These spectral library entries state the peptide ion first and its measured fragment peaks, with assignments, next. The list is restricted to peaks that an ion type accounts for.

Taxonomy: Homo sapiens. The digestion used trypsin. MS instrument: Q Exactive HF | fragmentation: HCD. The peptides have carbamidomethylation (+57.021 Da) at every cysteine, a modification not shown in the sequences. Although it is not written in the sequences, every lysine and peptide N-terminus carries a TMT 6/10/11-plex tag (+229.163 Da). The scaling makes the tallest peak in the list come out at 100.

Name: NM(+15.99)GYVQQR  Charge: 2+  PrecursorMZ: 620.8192
112.087 6% "imm(R-NH3)"
136.076 18% "imm(Y)"
158.092 13% "y1-NH3"
175.119 40% "y1"
230.170 42% "cleaved tag"
286.151 14% "y2-NH3"
303.177 6% "y2"
316.218 41% "a1"
344.213 20% "b1"
414.209 5% "y3-NH3"
427.250 5% "b2-CH4SO"
431.236 4% "y3"
484.271 18% "b3-CH4SO"
513.278 3% "y4-NH3"
530.304 4% "y4"
548.269 7% "b3"
588.820 100% "prec-CH4SO++"
647.335 55% "b4-CH4SO"
676.342 3% "y5-NH3"
683.338 5% "a4"
693.367 5% "y5"
711.333 12% "b4"
733.362 5% "y6-NH3"
746.403 28% "b5-CH4SO"
750.389 23% "y6"
810.402 4% "b5"
833.426 18% "y7-CH4SO"
874.462 14% "b6-CH4SO"
P(correct): 99%

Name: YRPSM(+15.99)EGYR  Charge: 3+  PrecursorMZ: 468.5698
112.087 27% "imm(R-NH3)"
136.076 100% "imm(Y)"
157.108 8% "y1-H2O"
158.092 31% "y1-NH3"
175.119 64% "y1"
230.170 38% "cleaved tag"
275.171 17% "b2++"
315.184 5% "b3-NH3++"
321.156 12% "y2-NH3"
338.182 6% "y2"
358.207 5% "b4-H2O++"
365.238 30% "a1"
367.213 5% "b4++"
378.177 8% "y3-NH3"
393.233 29% "b1"
395.204 57% "y3"
440.730 3% "b5++"
447.236 84% "prec-CH4SO+++"
506.236 17% "y8++"
524.246 30% "y4"
532.308 69% "b2-NH3"
607.283 33% "y5-CH4SO"
694.315 25% "y6-CH4SO"
716.393 16% "b4-NH3"
791.367 50% "y7-CH4SO"
1002.523 7% "b7-CH4SO"
P(correct): 99%

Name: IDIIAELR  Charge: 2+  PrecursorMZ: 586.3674
112.087 8% "imm(R-NH3)"
157.109 4% "y1-H2O"
157.133 3% "internal-IA-CO"
158.092 29% "y1-NH3"
175.119 80% "y1"
185.128 6% "internal-IA"
201.087 8% "internal-AE"
201.123 14% "internal-DI-CO"
227.175 4% "internal-II"
229.118 13% "internal-DI"
230.170 100% "cleaved tag"
271.176 20% "y2-NH3"
288.203 87% "y2"
314.171 7% "internal-IAE"
315.259 17% "a1"
342.203 8% "internal-DII"
343.254 13% "b1"
413.240 4% "internal-DIIA"
417.246 7% "y3"
458.281 95% "b2"
471.257 3% "y4-NH3"
488.283 5% "y4"
543.371 9% "a3"
571.366 61% "b3"
601.367 6% "y5"
656.454 6% "a4"
684.449 51% "b4"
714.451 50% "y6"
727.493 3% "a5"
755.487 37% "b5"
812.452 3% "y7-NH3"
829.477 19% "y7"
856.535 7% "a6"
884.529 24% "b6"
P(correct): 99%

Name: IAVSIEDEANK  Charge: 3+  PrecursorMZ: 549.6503
173.128 14% "internal-SI-CO"
201.123 4% "internal-SI"
217.082 10% "internal-ED-CO"
227.066 17% "internal-ED-H2O"
230.170 92% "cleaved tag"
243.134 4% "internal-IE"
245.077 22% "internal-ED"
315.259 15% "a1"
343.254 26% "b1"
359.249 3% "y1-NH3"
376.275 63% "y1"
386.297 4% "a2"
414.291 50% "b2"
473.292 14% "y2-NH3"
485.364 8% "a3"
490.318 51% "y2"
513.360 56% "b3"
544.330 5% "y3-NH3"
561.356 33% "y3"
572.397 5% "a4"
582.381 52% "b4-H2O"
600.392 100% "b4"
672.387 4% "y4-H2O"
685.481 7% "a5"
690.398 10% "y4"
695.465 15% "b5-H2O"
713.475 18% "b5"
805.425 9% "y5"
842.518 10% "b6"
916.458 2% "y6-H2O"
934.469 3% "y6"
939.536 2% "b7-H2O"
957.545 15% "b7"
P(correct): 99%